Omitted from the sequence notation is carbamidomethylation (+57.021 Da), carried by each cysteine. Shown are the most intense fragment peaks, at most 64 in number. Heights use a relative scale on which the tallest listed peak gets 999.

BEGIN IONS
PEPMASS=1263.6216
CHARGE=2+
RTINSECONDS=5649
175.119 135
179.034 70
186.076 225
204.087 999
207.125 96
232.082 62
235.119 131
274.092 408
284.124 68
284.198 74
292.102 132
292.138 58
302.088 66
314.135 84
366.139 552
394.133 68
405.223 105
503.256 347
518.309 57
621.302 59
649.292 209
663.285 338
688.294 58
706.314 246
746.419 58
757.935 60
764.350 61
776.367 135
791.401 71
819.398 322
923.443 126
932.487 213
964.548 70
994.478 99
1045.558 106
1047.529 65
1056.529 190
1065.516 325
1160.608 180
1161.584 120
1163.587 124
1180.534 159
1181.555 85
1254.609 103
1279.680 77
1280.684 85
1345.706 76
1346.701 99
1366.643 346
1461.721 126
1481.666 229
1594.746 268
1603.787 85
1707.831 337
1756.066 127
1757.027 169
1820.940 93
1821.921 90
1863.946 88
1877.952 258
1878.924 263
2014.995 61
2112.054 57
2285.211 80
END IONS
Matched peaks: 175.119 y1; 207.125 int. PH-CO; 235.119 int. PH; 284.198 int. GII; 292.138 int. PHG; 314.135 b3; 405.223 int. PHGI; 503.256 y5; 518.309 int. PHGII; 621.302 a6; 649.292 b6; 663.285 y6; 688.294 b7-H2O; 706.314 b7; 776.367 y7; 791.401 a8; 819.398 b8; 923.443 y8; 932.487 b9; 994.478 y9; 1045.558 b10; 1047.529 y20-H2O^2; 1056.529 y20^2; 1065.516 y10; 1160.608 b11; 1180.534 y11; 1254.609 p-H2O^2; 1346.701 b13; 1366.643 y13; 1461.721 b14; 1481.666 y14; 1594.746 y15; 1603.787 b16; 1707.831 y16; 1820.940 y17; 1863.946 b18; 1877.952 y18; 2014.995 y19; 2112.054 y20
Best hit: [Formyl]-EVGTPHGIILDSVDAAFICPGSSR
Chance of being right: 0.50
Other possibilities: EVGT[Formyl]PHGIILDSVDAAFICPGSSR [0.20]; other [0.30]
Precursor neutral mass: 2525.229 Da

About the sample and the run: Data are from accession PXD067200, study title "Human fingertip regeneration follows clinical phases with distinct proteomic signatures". The sample is from Homo sapiens. Sample details: material: wound fluid; clinical group: fingertip amputation wound; treatment: silicone finger cap. Digest: trypsin. Instrument | Q Exactive HF.